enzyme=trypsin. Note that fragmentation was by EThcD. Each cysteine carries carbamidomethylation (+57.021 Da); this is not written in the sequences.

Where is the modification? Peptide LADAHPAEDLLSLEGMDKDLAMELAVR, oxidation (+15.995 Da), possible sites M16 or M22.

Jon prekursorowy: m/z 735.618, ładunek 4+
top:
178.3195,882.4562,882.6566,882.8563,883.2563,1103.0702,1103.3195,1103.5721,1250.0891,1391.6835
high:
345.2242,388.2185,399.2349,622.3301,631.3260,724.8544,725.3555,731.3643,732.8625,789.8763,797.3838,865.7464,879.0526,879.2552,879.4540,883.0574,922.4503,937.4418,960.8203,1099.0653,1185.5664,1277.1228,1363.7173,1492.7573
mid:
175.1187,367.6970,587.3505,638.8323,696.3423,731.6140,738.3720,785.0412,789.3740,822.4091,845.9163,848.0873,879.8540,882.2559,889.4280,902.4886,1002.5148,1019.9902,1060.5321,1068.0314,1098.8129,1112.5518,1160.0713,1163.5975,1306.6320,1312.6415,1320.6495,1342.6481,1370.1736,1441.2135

The fragment evidence, y11++ at 638.8323, z8+ at 902.4886 and c19++ at 1019.9902, agrees with M22 but not with M16. Assigned site M22: LADAHPAEDLLSLEGMDKDLAM(+15.99)ELAVR.

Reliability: near certain, 99%
Labelled peaks:
y1+ 175.1187
y3+ 345.2242
y5+ 587.3505
y6++ 367.6970
y11++ 638.8323
y13++ 732.8625
y14++ 797.3838
y24++ 1320.6495
z8+ 902.4886
z12+ 1391.6835
z12++ 696.3423
z13++ 724.8544
z14++ 789.3740
z15++ 845.9163
z16++ 889.4280
z18++ 1002.5148
z21++ 1160.0713
z23++ 1277.1228
z24++ 1312.6415
b14++ 738.3720
b22+++ 785.0412
b24+++ 865.7464
b26+++ 922.4503
c4+ 388.2185
c6+ 622.3301
c8+ 822.4091
c9+ 937.4418
c11+ 1163.5975
c13+ 1363.7173
c14+ 1492.7573
c19++ 1019.9902
c22++ 1185.5664
c23++ 1250.0891
c24++ 1306.6320
precursor-NH3++++ 731.3643
z13++ 13C 725.3555
precursor-NH3++++ 13C 731.6140
z14++ 13C 789.8763